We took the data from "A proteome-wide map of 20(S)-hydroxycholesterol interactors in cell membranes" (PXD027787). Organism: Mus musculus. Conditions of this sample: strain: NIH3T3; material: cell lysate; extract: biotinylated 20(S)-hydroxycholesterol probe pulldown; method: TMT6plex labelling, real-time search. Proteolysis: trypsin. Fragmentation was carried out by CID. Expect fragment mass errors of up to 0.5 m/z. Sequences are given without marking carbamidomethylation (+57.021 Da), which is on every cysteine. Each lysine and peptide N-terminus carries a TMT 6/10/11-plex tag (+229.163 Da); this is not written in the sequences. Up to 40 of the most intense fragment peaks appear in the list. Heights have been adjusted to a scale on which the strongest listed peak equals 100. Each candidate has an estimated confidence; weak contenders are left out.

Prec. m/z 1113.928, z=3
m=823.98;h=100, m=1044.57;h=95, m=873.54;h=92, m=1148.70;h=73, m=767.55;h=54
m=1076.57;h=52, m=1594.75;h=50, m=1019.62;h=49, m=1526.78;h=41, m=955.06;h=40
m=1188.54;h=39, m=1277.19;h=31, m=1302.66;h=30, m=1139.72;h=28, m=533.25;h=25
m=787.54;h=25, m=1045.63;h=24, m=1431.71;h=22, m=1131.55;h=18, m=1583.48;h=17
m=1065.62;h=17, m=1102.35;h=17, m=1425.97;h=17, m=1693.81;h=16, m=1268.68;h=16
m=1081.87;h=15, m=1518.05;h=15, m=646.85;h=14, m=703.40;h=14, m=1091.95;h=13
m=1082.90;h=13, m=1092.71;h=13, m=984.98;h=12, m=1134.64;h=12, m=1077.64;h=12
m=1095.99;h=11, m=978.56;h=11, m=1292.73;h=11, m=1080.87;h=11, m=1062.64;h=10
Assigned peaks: y7+ (787.54), y9+ (1044.57), y10+ (1131.55), y11+ (1188.54), y12+ (1302.66), y13+ (1431.71), y14+ (1594.75), y15+ (1693.81), b5++ (533.25), b7+ (1292.73), b7++ (646.85), b8++ (703.40), b9++ (767.55), b10++ (823.98), b11++ (873.54), b12++ (955.06), b13++ (1019.62), b14++ (1076.57), b16++ (1148.70), b18++ (1277.19), b21++ (1425.97), b23++ (1526.78), b24++ (1583.48), b16-H2O++ (1139.72), b23-H2O++ (1518.05), y9+ isotope (1045.63)
Top candidate: LSYKDQVLQLVYENGSPCPSLSDLR
Match confidence: firm
Could also be: n/a
Molecular formula: C142[13C]8H241N35[15N]2O46S
Matched intensity: 84%
Bond coverage: 15 of 24
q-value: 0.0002
From protein: Cation-independent mannose-6-phosphate receptor (Igf2r, Q07113)
Taxon: Mus musculus
Neutral mass: 3338.762 Da
Stretches of unproven order: L1-D5, Q6-V7, P17-C18, P19-L21, S22-D23